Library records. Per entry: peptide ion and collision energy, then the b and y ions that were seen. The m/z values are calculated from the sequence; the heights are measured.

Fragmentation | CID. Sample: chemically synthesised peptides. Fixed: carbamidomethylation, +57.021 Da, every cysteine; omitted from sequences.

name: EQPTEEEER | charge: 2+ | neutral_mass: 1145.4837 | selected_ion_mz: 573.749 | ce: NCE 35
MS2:
175.12 ... 2 (y1)
258.11 ... 11 (b2)
281.63 ... 1 (y4++)
304.16 ... 6 (y2)
346.15 ... 1 (y5++)
433.20 ... 8 (y3)
445.20 ... 100 (y7++)
456.21 ... 2 (b4)
509.23 ... 3 (y8++)
562.25 ... 36 (y4)
585.25 ... 1 (b5)
691.29 ... 10 (y5)
714.29 ... 7 (b6)
792.34 ... 3 (y6)
843.34 ... 2 (b7)
889.39 ... 49 (y7)
972.38 ... 2 (b8)
1017.45 ... 1 (y8)

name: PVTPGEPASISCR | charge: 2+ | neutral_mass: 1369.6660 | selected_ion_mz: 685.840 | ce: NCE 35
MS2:
197.13 ... 2 (b2)
298.18 ... 26 (b3)
335.15 ... 1 (y2)
347.17 ... 1 (y6++)
395.23 ... 2 (b4)
395.70 ... 2 (y7++)
422.18 ... 6 (y3)
452.25 ... 1 (b5)
460.22 ... 1 (y8++)
488.73 ... 1 (y9++)
535.27 ... 3 (y4)
537.26 ... 27 (y10++)
581.29 ... 15 (b6)
587.78 ... 88 (y11++)
622.30 ... 4 (y5)
637.31 ... 2 (y12++)
678.35 ... 1 (b7)
693.33 ... 1 (y6)
749.38 ... 2 (b8)
790.39 ... 52 (y7)
836.41 ... 1 (b9)
919.43 ... 3 (y8)
949.50 ... 2 (b10)
976.45 ... 6 (y9)
1036.53 ... 1 (b11)
1073.50 ... 100 (y10)
1174.55 ... 20 (y11)
1196.56 ... 1 (b12)
1273.62 ... 1 (y12)

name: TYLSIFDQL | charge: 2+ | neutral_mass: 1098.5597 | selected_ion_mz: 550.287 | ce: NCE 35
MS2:
260.16 ... 3 (y2)
265.12 ... 7 (b2)
375.19 ... 39 (y3)
378.20 ... 12 (b3)
465.23 ... 11 (b4)
522.26 ... 100 (y4)
578.32 ... 37 (b5)
635.34 ... 7 (y5)
722.37 ... 12 (y6)
725.39 ... 37 (b6)
835.46 ... 8 (y7)
840.41 ... 7 (b7)
968.47 ... 20 (b8)

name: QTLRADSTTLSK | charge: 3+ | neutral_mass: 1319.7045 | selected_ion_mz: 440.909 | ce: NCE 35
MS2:
147.11 ... 8 (y1)
174.12 ... 1 (y3++)
224.64 ... 10 (y4++)
230.11 ... 6 (b2)
234.14 ... 9 (y2)
250.15 ... 5 (b4++)
275.17 ... 12 (y5++)
285.67 ... 3 (b5++)
318.68 ... 19 (y6++)
343.19 ... 55 (b6++)
343.20 ... 55 (b3)
347.23 ... 33 (y3)
376.20 ... 10 (y7++)
386.70 ... 16 (b7++)
411.71 ... 14 (y8++)
448.28 ... 72 (y4)
489.76 ... 41 (y9++)
499.30 ... 4 (b4)
544.29 ... 11 (b10++)
546.31 ... 100 (y10++)
549.32 ... 37 (y5)
570.34 ... 14 (b5)
587.81 ... 17 (b11++)
596.83 ... 19 (y11++)
636.36 ... 75 (y6)
685.36 ... 11 (b6)
751.38 ... 13 (y7)
822.42 ... 6 (y8)

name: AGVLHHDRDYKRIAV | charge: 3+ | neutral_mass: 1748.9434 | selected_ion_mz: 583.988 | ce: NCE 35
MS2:
189.12 ... 1 (y2)
228.13 ... 6 (b3)
293.71 ... 1 (y5++)
302.21 ... 1 (y3)
308.17 ... 1 (b6++)
341.22 ... 2 (b4)
375.24 ... 18 (y6++)
432.75 ... 3 (y7++)
443.74 ... 4 (b8++)
458.31 ... 3 (y4)
478.28 ... 11 (b5)
501.25 ... 15 (b9++)
510.80 ... 37 (y8++)
568.31 ... 22 (y9++)
615.34 ... 4 (b6)
636.84 ... 62 (y10++)
646.83 ... 3 (b11++)
705.37 ... 100 (y11++)
724.88 ... 1 (b12++)
730.36 ... 13 (b7)
749.47 ... 11 (y6)
761.92 ... 51 (y12++)
781.42 ... 1 (b13++)
811.45 ... 6 (y13++)
816.94 ... 2 (b14++)
839.96 ... 4 (y14++)
864.49 ... 2 (y7)
886.46 ... 1 (b8)
1001.49 ... 7 (b9)
1020.59 ... 1 (y8)
1135.62 ... 1 (y9)

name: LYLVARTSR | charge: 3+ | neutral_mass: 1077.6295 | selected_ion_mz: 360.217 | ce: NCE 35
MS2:
131.58 ... 1 (y2++)
175.12 ... 1 (y1)
260.15 ... 1 (y4++)
262.15 ... 1 (y2)
277.15 ... 18 (b2)
295.67 ... 1 (y5++)
345.21 ... 8 (y6++)
363.20 ... 1 (y3)
390.24 ... 1 (b3)
401.75 ... 100 (y7++)
409.25 ... 1 (b7++)
483.28 ... 20 (y8++)
489.31 ... 1 (b4)
519.30 ... 1 (y4)
590.34 ... 1 (y5)

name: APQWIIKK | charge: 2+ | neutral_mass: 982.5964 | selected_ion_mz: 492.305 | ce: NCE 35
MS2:
147.11 ... 5 (y1)
169.10 ... 4 (b2)
251.19 ... 1 (y4++)
275.21 ... 9 (y2)
297.16 ... 3 (b3)
344.23 ... 1 (y5++)
388.29 ... 10 (y3)
408.26 ... 12 (y6++)
419.25 ... 1 (b7++)
456.79 ... 100 (y7++)
483.24 ... 44 (b4)
501.38 ... 8 (y4)
596.32 ... 13 (b5)
687.46 ... 30 (y5)
709.40 ... 23 (b6)
815.51 ... 22 (y6)
837.50 ... 16 (b7)
912.57 ... 2 (y7)

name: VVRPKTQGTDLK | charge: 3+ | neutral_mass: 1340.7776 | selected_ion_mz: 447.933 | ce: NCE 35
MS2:
147.11 ... 2 (y1)
178.13 ... 1 (b3++)
188.12 ... 1 (y3++)
199.14 ... 1 (b2)
260.20 ... 25 (y2)
267.15 ... 1 (y5++)
290.70 ... 1 (b5++)
331.18 ... 1 (y6++)
341.22 ... 1 (b6++)
355.25 ... 3 (b3)
375.22 ... 1 (y3)
381.70 ... 1 (y7++)
433.76 ... 1 (b8++)
452.30 ... 1 (b4)
476.27 ... 1 (y4)
484.29 ... 1 (b9++)
494.28 ... 1 (y9++)
533.29 ... 5 (y5)
541.80 ... 100 (b10++)
572.33 ... 1 (y10++)
580.39 ... 2 (b5)
598.34 ... 2 (b11++)
621.86 ... 1 (y11++)
661.35 ... 1 (y6)
681.44 ... 1 (b6)
762.40 ... 1 (y7)
809.50 ... 1 (b7)
866.52 ... 1 (b8)
890.49 ... 1 (y8)
967.57 ... 1 (b9)
987.55 ... 1 (y9)

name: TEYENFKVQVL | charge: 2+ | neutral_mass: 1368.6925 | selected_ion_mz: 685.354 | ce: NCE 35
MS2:
231.10 ... 30 (b2)
231.17 ... 30 (y2)
359.23 ... 6 (y3)
367.23 ... 1 (y6++)
394.16 ... 8 (b3)
424.26 ... 1 (y7++)
458.30 ... 8 (y4)
506.24 ... 1 (b8++)
523.20 ... 12 (b4)
570.27 ... 58 (b9++)
570.31 ... 58 (y9++)
586.39 ... 31 (y5)
619.81 ... 100 (b10++)
637.25 ... 12 (b5)
733.46 ... 14 (y6)
784.31 ... 45 (b6)
847.50 ... 17 (y7)
912.41 ... 10 (b7)
976.55 ... 15 (y8)
1011.48 ... 19 (b8)
1139.54 ... 73 (b9)
1139.61 ... 73 (y9)
1238.61 ... 4 (b10)